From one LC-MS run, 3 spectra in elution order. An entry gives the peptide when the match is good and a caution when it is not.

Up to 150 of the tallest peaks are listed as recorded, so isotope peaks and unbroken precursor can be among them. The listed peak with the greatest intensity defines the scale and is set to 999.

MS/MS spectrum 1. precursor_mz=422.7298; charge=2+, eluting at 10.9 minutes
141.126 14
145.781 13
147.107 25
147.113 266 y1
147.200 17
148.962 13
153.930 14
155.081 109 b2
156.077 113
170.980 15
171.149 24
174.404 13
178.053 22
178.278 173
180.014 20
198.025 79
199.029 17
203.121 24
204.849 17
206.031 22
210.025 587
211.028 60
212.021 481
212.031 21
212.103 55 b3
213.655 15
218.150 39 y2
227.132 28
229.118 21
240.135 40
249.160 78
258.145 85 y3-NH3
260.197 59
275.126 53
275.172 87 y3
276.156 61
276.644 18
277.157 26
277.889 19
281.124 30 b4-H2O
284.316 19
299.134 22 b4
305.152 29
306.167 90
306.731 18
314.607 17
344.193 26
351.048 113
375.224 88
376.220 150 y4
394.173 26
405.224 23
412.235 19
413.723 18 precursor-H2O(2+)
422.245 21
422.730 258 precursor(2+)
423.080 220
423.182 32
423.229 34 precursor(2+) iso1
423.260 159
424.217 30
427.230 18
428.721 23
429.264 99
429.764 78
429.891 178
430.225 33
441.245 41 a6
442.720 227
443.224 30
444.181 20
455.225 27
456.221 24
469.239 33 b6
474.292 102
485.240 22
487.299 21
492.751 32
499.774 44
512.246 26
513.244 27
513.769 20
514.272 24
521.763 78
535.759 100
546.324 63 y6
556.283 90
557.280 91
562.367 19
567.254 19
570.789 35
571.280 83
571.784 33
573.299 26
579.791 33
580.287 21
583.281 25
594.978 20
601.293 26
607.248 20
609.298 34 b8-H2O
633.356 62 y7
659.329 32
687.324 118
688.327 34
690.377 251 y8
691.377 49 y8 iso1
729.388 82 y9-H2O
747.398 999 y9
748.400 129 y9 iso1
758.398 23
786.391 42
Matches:
1) PGGSGLTGAK: 0.99

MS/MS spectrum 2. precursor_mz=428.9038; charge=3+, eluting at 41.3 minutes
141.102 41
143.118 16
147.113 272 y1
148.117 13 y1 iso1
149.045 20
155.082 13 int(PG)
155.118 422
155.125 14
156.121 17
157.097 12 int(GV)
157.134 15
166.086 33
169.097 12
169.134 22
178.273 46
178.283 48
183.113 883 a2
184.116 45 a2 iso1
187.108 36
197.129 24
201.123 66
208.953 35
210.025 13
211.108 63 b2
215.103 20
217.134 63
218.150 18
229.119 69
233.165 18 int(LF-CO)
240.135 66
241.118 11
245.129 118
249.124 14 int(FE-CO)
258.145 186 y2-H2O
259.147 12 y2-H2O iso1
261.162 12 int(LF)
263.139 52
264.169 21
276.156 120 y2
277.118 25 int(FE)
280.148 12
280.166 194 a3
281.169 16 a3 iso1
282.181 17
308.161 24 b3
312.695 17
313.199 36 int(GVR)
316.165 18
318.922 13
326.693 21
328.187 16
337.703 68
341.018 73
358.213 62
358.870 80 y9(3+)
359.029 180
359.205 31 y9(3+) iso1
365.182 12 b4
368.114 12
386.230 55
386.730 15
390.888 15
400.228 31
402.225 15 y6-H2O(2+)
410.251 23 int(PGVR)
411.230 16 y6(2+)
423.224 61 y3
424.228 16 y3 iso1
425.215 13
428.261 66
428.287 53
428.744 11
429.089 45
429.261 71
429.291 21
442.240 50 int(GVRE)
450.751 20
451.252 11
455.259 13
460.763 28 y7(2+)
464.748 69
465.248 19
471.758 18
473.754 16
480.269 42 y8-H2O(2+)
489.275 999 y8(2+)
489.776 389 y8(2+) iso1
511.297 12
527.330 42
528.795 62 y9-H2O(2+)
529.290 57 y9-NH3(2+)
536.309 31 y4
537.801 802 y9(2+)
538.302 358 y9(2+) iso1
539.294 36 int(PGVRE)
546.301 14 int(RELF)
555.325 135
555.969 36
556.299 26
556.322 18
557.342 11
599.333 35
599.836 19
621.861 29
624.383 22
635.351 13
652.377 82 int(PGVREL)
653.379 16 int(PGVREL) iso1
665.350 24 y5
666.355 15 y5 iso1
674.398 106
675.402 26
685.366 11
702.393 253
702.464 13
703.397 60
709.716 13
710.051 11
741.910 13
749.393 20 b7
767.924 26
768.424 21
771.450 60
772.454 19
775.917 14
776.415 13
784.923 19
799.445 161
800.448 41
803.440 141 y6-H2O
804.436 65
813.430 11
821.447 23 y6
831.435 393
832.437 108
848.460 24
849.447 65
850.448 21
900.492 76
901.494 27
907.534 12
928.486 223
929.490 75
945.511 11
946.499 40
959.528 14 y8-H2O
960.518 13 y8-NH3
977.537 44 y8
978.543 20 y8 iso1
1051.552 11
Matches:
1) D(-18.01)LPGVRELFEK: 0.85

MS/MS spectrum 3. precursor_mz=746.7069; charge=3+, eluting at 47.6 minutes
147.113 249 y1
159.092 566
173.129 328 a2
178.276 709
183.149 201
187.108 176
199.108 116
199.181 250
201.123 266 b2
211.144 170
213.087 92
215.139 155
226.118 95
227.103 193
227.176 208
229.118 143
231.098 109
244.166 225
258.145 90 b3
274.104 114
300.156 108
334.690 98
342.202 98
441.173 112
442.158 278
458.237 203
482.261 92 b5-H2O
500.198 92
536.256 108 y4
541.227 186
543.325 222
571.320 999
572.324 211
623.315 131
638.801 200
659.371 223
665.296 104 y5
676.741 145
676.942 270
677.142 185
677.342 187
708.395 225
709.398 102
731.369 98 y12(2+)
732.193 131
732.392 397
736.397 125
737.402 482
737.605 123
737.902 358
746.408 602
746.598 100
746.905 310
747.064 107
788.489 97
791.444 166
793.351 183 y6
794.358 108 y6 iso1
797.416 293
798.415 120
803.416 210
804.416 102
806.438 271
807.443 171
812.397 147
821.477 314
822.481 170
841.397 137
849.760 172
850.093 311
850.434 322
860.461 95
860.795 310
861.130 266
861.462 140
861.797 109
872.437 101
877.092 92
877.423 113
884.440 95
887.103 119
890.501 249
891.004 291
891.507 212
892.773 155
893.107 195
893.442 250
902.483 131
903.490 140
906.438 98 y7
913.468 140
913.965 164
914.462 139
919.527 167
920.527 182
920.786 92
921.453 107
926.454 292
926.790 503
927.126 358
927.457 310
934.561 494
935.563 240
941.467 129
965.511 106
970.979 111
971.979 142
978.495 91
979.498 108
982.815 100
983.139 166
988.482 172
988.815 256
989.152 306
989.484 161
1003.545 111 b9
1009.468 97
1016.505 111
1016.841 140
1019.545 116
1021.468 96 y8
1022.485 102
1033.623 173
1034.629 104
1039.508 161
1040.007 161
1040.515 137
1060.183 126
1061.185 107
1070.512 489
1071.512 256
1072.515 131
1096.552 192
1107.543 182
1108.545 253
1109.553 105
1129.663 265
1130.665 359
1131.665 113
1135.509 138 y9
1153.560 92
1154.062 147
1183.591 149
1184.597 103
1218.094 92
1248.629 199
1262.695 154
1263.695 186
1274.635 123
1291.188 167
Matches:
1) SLGELYILNVNDIQETC(+57.02)QK at M+1: 0.80

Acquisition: The study's record names Homo sapiens and Mus musculus. Recorded for this sample: genotype: JMJD5 catalytically dead mutant. Enzyme: trypsin. Recorded with HCD fragmentation (instrument: Orbitrap Fusion Lumos).